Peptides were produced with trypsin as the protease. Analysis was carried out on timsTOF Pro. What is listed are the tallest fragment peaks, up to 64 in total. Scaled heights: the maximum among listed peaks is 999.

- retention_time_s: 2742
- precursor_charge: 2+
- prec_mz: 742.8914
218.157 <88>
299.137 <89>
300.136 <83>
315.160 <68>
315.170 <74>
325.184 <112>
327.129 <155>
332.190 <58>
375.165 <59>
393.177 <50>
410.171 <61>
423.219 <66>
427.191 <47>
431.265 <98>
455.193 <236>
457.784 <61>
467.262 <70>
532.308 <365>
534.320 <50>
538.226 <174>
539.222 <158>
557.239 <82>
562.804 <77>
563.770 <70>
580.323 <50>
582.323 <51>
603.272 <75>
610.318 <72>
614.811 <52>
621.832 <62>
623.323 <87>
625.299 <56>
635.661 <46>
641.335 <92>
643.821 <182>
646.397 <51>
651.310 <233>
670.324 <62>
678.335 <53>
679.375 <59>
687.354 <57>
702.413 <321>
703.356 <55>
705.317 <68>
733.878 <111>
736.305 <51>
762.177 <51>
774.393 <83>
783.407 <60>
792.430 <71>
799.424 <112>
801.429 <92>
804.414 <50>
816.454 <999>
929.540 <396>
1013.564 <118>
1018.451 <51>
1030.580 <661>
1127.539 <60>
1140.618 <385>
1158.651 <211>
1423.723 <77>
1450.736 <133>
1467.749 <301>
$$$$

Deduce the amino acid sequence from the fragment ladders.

Precursor at m/z 742.8914 and 2+, hence neutral mass 1483.768 Da.

y series, reading in from the C-terminus, initial value water plus a proton (19.018):
y ion 332.190: +313.172 = a gap (residues unknown)
y ion 431.265: +99.075 = V
y ion 532.308: +101.043 = T
y ion 702.413: +170.105 = a mass that would fit A + V, or G + L/I
y ion 816.454: +114.041 = N
y ion 929.540: +113.086 = L/I
y ion 1030.580: +101.040 = T
y ion 1158.651: +128.071 = Q
Last y ion to MH+: 326.12 = a gap consistent with Y + Y

b-ion ladder, read starting at the N-terminus, from a single proton (1.007):
b2 327.129: +326.122 = a gap consistent with Y + Y
b3 455.193: +128.064 = Q

Together the steps give <326.122>QTLN<170.105>TV<313.172>, with each open stretch written as its mass. I and L are not distinguished.

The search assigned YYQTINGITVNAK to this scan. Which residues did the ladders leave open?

Gap 326.122 -> YY (326.127)
Gap 170.105 -> GI (170.106)
Gap 313.172 -> NAK (313.175)
Total: 1483.767 Da calculated, 1483.768 Da from the precursor.

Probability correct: 99%
Interpreted peaks: 332.190 (y3) | 431.265 (y4) | 532.308 (y5) | 702.413 (y7) | 816.454 (y8) | 929.540 (y9) | 1030.580 (y10) | 1158.651 (y11) | 327.129 (b2) | 455.193 (b3) | 315.170 (y3-NH3) | 799.424 (y8-NH3) | 1013.564 (y10-NH3) | 1140.618 (y11-H2O) | 538.226 (b4-H2O) | 539.222 (b4-NH3) | 651.310 (b5-H2O) | 299.137 (a2) | 427.191 (a3) | 733.878 (precursor-H2O++) | 375.165 (int YQT-H2O) | 393.177 (int YQT)